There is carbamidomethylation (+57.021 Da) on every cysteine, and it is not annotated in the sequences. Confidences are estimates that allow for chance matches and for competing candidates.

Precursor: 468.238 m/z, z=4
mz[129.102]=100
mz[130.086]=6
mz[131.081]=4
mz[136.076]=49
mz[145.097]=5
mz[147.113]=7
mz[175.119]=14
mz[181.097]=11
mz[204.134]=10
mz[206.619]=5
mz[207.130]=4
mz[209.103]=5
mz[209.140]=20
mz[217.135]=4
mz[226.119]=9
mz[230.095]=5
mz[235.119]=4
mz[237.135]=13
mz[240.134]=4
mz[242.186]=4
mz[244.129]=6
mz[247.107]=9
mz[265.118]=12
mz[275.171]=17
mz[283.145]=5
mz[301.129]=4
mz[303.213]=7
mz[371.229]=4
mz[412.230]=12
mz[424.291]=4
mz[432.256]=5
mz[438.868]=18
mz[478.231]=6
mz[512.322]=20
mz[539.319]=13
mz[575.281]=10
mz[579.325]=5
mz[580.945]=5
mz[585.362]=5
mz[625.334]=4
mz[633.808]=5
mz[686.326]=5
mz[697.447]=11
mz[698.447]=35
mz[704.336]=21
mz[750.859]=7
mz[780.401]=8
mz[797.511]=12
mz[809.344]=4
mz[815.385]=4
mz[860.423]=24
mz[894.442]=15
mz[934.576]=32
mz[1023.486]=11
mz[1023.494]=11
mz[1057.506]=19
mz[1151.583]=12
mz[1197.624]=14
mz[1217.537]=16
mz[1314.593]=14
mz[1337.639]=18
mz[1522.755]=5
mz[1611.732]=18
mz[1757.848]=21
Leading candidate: KVITNPCYNSNFEKR [99%]
PTMs: only the fixed ones
Chemical formula: C81H128N24O25S
Monoisotopic mass: 1868.9203 Da
Bond coverage: 9 of 14
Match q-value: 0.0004
Protein match: Uncharacterized protein (NEMVEDRAFT_v1g236715, A7RX67)
Protein positions: 247-261
Ion assignments: imm Y (136.076); y1 (175.119); y2 (303.213); b4-18 (424.291); y3 (432.256); y10(3+) (438.868); b5-17 (539.319); y4 (579.325); y6 (780.401); y7 (894.442); y8 (1057.506); y9 (1217.537); y10 (1314.593)

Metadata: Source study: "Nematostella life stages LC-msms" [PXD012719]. Biological source: Nematostella vectensis. The digest was prepared with trypsin. Acquisition was done on Q Exactive. Peaks come from MaxQuant's processed lists, in which most multiply charged fragments are given as 1+.